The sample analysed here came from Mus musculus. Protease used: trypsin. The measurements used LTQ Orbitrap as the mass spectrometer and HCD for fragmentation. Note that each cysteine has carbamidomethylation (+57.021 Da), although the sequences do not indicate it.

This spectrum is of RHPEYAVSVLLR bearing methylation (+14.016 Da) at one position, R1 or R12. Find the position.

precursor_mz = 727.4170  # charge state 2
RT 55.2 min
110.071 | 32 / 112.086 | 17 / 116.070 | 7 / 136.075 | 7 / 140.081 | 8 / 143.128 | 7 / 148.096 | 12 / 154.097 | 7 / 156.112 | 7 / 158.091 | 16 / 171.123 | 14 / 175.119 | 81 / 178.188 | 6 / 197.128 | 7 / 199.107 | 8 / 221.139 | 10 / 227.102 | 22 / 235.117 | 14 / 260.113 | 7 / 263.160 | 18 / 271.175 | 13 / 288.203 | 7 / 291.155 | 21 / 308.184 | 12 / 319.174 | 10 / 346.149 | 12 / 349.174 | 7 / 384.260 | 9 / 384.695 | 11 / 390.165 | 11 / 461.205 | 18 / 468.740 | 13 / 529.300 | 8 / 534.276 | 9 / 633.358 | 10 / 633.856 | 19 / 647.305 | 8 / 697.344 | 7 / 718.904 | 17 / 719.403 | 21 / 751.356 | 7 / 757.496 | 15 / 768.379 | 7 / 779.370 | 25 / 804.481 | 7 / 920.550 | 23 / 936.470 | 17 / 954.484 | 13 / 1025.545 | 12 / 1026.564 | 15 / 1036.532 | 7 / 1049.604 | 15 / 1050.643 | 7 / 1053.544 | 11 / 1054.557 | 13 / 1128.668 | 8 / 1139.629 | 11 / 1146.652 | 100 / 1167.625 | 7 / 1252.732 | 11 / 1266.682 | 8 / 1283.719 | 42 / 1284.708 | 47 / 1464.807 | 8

Evidence: y1 at 175.119, y10 at 1146.652 and y11 at 1283.719. Fits R1. Does not fit R12. R1 bears the modification, and the peptide is R(+14.02)HPEYAVSVLLR.

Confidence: 90%
Assigned peaks:
ion	m/z
H immonium	110.07
R-17 immonium	112.09
Y immonium	136.08
a1	143.13
y1-17	158.09
y1	175.12
PE-28 internal	199.11
PE internal	227.10
HP internal	235.12
y2-17	271.18
y2	288.20
b2-17	291.16
b2	308.18
y3-17	384.26
b6^2	384.70
PEY internal	390.17
PEYA internal	461.21
b8-18^2	468.74
b4	534.28
y11-18^2	633.36
y11-17^2	633.86
PEYAVS internal	647.31
b5	697.34
parent-17^2	718.90
parent-17^2+i	719.40
b6-17	751.36
y7	757.50
b6	768.38
y8	920.55
b8-18	936.47
b8	954.48
b9-17	1036.53
y9	1049.60
b9	1053.54
y10	1146.65
y11-17	1266.68
y11	1283.72